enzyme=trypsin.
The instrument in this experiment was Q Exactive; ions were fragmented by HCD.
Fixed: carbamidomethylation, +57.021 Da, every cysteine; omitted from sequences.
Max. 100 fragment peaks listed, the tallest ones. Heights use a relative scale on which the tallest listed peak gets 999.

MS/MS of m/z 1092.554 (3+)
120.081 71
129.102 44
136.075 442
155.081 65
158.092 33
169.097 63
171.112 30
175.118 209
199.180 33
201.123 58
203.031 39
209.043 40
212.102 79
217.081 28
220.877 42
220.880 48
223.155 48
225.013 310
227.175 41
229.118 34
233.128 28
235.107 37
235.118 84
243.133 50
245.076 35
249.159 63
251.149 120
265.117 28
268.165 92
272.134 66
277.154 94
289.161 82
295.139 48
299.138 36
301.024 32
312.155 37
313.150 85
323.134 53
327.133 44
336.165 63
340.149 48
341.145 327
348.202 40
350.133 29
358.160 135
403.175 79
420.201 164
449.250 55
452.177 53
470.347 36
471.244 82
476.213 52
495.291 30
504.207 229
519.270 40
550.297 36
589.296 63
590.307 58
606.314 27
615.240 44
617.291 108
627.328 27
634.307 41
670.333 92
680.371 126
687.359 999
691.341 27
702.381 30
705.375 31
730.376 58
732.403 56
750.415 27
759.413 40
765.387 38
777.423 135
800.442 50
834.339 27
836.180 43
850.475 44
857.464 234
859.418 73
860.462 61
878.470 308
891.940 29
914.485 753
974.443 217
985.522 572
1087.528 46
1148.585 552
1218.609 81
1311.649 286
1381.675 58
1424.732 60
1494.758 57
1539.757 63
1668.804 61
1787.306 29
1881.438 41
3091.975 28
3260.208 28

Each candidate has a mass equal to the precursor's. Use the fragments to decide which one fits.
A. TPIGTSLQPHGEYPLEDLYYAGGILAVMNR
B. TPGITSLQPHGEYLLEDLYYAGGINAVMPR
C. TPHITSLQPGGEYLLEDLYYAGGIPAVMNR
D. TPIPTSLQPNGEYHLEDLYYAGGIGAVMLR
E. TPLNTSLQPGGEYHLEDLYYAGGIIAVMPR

Select C (TPHITSLQPGGEYLLEDLYYAGGIPAVMNR). The b and y ion matches total 8 for A, 15 for B, 24 for C, 1 for D and 1 for E.

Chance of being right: 99%
Identified fragments: y(6) 687.359, y(9) 914.485, y(10) 985.522, y(11) 1148.585, imm Y 136.075, int PGGE 341.145, b(8) 878.470, y(12) 1311.649, y(8) 857.464, int PGGEY 504.207, y(1) 175.118, y(3) 420.201, int LED 358.160, int HI 251.149, int PGGEYL 617.291, int YL 277.154, y(6)-17 670.333, int GIP 268.165, int PH 235.118, y(2) 289.161, int LLED 471.244, b(12) 1218.609, y(3)-17 403.175, int PGG 212.102, y(2)-17 272.134, int PG 155.081, int PA 169.097, y(14) 1539.757, int YL-28 249.159, b(3) 336.165, y(15) 1668.804, b(8)-18 860.462, y(13) 1424.732, b(13) 1381.675, int SL 201.123, y(5) 590.307, b(14) 1494.758, b(7)-18 732.403, b(4) 449.250, int LE 243.133, y(7) 800.442, int HI-28 223.155, int LED-18 340.149, int YY 327.133, a(8) 850.475, int LL 227.175, y(4) 519.270, int PHI 348.202, int YA 235.107, b(5) 550.297, int YY-28 299.138, int ED 245.076, int DL 229.118, y(1)-17 158.092, int LL-28 199.180, a(2) 171.112, int GEY 350.133, int ED-28 217.081, b(7) 750.415, b(13)^2+ 691.341